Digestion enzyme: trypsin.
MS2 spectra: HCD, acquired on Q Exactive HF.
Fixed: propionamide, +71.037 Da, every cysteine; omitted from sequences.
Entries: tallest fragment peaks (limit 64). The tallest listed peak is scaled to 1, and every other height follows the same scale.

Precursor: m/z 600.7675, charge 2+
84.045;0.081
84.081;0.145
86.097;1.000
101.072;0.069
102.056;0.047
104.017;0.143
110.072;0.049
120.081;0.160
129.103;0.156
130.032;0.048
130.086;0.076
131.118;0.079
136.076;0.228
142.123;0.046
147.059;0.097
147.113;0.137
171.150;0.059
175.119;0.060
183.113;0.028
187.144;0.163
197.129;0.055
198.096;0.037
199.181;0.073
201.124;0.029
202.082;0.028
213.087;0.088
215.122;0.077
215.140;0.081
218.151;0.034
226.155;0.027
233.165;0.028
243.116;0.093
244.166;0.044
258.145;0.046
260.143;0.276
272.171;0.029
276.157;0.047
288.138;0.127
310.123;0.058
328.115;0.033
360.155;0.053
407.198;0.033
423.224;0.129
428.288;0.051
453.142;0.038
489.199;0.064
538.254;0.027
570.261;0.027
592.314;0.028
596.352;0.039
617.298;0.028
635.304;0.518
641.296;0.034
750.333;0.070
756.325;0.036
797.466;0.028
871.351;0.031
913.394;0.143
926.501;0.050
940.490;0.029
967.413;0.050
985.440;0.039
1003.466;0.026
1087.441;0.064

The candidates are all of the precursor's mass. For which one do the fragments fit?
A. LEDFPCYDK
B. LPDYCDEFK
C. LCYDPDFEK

The answer is LCYDPDFEK, option C. In terms of matched b and y ions, the counts are 2 for A, 4 for B and 9 for C.

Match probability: 99%
Fragment ions:
147.113 y1
276.157 y2
423.224 y3
538.254 y4
635.304 y5
750.333 y6
913.394 y7
1087.441 y8
288.138 b2
129.103 y1-H2O
130.086 y1-NH3
258.145 y2-H2O
617.298 y5-H2O
260.143 a2
213.087 int. DP
328.115 int. DPD
360.155 int. PDF
453.142 int. CYD
489.199 int. PDFE
84.045 Imm-E-H2O
84.081 Imm-K-NH3
86.097 Imm-L/I
102.056 Imm-E
120.081 Imm-F
136.076 Imm-Y